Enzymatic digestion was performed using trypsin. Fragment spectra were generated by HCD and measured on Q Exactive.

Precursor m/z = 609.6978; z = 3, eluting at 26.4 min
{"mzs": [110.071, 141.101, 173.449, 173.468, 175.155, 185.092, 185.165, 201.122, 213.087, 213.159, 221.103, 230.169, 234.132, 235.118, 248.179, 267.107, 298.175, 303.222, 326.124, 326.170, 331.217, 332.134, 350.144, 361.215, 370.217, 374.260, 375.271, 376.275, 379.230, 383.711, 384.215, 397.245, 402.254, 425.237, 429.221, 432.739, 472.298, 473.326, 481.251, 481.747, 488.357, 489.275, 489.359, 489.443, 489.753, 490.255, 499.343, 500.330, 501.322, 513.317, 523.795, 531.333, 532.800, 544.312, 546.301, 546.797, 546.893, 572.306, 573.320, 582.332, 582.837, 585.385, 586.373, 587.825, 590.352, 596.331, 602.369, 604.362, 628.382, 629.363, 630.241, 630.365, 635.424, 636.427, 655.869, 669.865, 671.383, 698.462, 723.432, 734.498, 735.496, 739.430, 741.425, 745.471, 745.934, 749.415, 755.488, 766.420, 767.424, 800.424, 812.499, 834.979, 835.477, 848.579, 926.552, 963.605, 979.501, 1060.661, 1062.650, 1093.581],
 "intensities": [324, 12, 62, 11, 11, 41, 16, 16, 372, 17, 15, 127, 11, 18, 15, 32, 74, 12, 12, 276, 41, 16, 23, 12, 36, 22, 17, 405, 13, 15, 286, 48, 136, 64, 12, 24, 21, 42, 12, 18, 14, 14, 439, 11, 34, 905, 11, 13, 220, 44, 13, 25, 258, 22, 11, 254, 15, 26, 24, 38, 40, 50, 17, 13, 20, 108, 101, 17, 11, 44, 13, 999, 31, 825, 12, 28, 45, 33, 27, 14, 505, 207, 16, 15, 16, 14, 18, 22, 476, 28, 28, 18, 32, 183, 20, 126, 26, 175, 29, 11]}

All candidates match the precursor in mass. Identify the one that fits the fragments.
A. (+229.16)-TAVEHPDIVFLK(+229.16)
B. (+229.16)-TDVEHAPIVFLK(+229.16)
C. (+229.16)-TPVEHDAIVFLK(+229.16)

Candidate A, (+229.16)-TAVEHPDIVFLK(+229.16). b and y ions with a match: 19 for A, 12 for B and 11 for C.

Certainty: 0.99
Fragment annotation: 630.37 [b4]; 490.26 [b7 2+]; 636.43 [y3]; 735.50 [y4]; 767.42 [b5]; 489.36 [y2]; 376.28 [y1]; 213.09 [PD internal]; 110.07 [immonium H]; 384.22 [b5 2+]; 326.17 [PDI internal]; 546.80 [b8 2+]; 501.32 [b3]; 739.43 [a5]; 848.58 [y5]; 1060.66 [y7]; 402.25 [b2]; 230.17 [intact tag]; 963.61 [y6]; 596.33 [b9 2+]; 602.37 [a4]; 425.24 [PDIV internal]; 473.33 [a3]; 331.22 [b1]; 185.09 [PD-CO internal]; 267.11 [EH internal]; 669.87 [b10 2+]; 572.31 [PDIVF internal]; 979.50 [b7]; 432.74 [b6 2+]; 350.14 [HPD internal]; 374.26 [a2]; 590.35 [y8-H2O 2+]; 235.12 [HP internal]; 213.16 [IV internal]; 185.17 [IV-CO internal]; 749.42 [b5-H2O]; 481.25 [b7-H2O 2+]; 303.22 [a1]